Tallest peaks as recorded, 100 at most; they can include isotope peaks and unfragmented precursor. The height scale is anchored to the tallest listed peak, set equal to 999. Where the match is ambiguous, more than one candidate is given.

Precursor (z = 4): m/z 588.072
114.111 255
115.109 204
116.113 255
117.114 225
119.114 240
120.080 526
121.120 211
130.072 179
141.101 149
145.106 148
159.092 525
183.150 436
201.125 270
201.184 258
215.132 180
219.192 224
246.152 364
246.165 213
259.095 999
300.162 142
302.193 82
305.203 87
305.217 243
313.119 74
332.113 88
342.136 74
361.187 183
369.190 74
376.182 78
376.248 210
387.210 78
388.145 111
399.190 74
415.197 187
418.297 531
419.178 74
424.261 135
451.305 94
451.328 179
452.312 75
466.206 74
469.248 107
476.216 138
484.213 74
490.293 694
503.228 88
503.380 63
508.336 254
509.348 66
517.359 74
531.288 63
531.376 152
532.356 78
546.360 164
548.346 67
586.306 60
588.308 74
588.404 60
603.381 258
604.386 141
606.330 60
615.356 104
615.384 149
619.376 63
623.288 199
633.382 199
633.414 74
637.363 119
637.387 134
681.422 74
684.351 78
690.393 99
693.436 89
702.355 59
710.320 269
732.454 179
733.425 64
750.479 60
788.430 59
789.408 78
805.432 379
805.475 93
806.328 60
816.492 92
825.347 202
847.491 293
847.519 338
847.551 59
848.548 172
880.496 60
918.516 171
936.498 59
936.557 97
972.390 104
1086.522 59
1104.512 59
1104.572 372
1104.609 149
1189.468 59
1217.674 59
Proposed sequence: [+304.2054]-ANISDLADIWVPLEGK[+304.2054]
Conf.: 99%
Share of listed intensity explained: 35%
Bonds covered: 11 of 15
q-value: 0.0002
Order taken from the database: S4-D5, A7-D8, W10-V11, G15-K16
Peak annotations: 490.293 (b2), 159.092 (Imm-W), 805.432 (b5), 1104.572 (b8), 847.519 (y5), 603.381 (b3), 114.111 (reporter), 116.113 (reporter), 508.336 (y2), 119.114 (reporter), 117.114 (reporter), 246.165 (y2-17^2), 121.120 (reporter), 376.248 (b1), 115.109 (reporter), 415.197 (DIW internal), 732.454 (y4-18), 918.516 (b6), 604.386 (b3 iso1), 424.261 (y5^2), 637.387 (y3), 733.425 (y4-17), 619.376 (y3-18), 750.479 (y4), 1217.674 (b9)

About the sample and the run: The origin of the sample is Arachis hypogaea. The sample: run type: fraction series; material: shell; extract: high-pH reversed-phase peptide fraction; itraq channels: mixed treatment conditions. Proteins were proteolysed with trypsin. Data acquired on TripleTOF 5600.